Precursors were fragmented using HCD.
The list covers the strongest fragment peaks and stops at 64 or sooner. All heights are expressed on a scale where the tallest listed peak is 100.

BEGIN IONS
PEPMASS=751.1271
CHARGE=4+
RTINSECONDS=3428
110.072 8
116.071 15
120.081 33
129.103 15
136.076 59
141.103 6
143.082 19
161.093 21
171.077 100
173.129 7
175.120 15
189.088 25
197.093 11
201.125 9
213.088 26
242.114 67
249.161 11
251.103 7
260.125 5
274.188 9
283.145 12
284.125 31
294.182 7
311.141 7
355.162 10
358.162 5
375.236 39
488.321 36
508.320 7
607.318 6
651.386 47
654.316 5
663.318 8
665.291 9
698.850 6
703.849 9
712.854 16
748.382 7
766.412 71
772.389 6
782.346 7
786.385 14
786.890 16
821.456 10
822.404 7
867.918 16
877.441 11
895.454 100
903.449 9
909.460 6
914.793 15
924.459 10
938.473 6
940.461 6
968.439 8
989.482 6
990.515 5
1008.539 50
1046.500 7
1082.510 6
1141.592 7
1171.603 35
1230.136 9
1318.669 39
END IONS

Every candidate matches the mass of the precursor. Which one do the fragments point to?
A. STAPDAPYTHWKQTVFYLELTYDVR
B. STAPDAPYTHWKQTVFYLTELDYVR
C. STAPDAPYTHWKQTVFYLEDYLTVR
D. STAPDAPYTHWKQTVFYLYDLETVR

It is C, STAPDAPYTHWKQTVFYLEDYLTVR. Number of matched b and y ions: 12 for A, 11 for B, 15 for C and 12 for D.

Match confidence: 99%
Labelled peaks: 175.120: y1, 274.188: y2, 375.236: y3, 488.321: y4, 651.386: y5, 766.412: y6, 895.454: y7, 1008.539: y8, 1171.603: y9, 1318.669: y10, 1230.136: y19++, 914.793: y22+++, 938.473: y23+++, 189.088: b2, 260.125: b3, 877.441: y7-H2O, 171.077: b2-H2O, 242.114: b3-H2O, 161.093: a2, 173.129: internal TV-CO, 201.125: internal TV, 213.088: internal PD, 283.145: internal FY-CO, 284.125: internal APD, 311.141: internal FY, 355.162: internal APDA, 358.162: internal LED, 110.072: imm(H), 120.081: imm(F), 136.076: imm(Y)